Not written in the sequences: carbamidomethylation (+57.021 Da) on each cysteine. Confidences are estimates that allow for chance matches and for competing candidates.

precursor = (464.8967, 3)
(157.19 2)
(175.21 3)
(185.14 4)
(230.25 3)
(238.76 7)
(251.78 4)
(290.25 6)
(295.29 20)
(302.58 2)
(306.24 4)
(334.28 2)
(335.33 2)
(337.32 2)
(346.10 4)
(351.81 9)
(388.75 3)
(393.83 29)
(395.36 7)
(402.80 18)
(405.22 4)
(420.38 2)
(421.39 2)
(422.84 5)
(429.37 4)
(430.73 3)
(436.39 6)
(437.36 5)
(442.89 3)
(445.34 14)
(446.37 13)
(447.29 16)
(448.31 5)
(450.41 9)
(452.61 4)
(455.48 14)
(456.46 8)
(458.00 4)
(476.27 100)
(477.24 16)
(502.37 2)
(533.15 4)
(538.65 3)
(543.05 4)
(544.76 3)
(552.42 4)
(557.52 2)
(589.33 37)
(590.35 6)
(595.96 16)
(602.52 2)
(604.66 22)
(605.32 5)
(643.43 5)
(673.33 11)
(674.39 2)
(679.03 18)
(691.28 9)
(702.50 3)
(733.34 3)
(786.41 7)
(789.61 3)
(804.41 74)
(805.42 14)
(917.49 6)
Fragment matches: y1 = 175.21; b2 = 185.14; y2 = 290.25; y4++ = 295.29; y5++ = 351.81; b8-H2O++ = 393.83; y6++ = 395.36; b8++ = 402.80; y7++ = 430.73; b9-H2O++ = 450.41; y3 = 476.27; y3 iso1 = 477.24; y4 = 589.33; y4 iso1 = 590.35; y10-H2O++ = 595.96; y10++ = 604.66; b7-H2O = 673.33; b7-H2O iso1 = 674.39; b7 = 691.28; y5 = 702.50; b8-H2O = 786.41; y6 = 789.61; b8 = 804.41; b8 iso1 = 805.42; b9 = 917.49
Sequence: ALGCMASLIWDR
Conf.: 0.99
Calculated mass: 1391.6690 Da | Intensity explained: 68% | Backbone bonds with an ion: 8 of 11 | Neutral mass: 1391.668 Da | Order not shown by the fragments: A1-L2, G3-M5

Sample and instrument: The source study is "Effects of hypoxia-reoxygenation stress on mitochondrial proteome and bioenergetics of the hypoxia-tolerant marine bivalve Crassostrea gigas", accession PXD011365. Origin (species): Magallana gigas. Recorded for this sample: material: gill mitochondria; extract: phosphoprotein-enriched mitochondrial proteins. Proteolysis: trypsin. Low-resolution MS/MS; allow 0.5 m/z on fragment masses.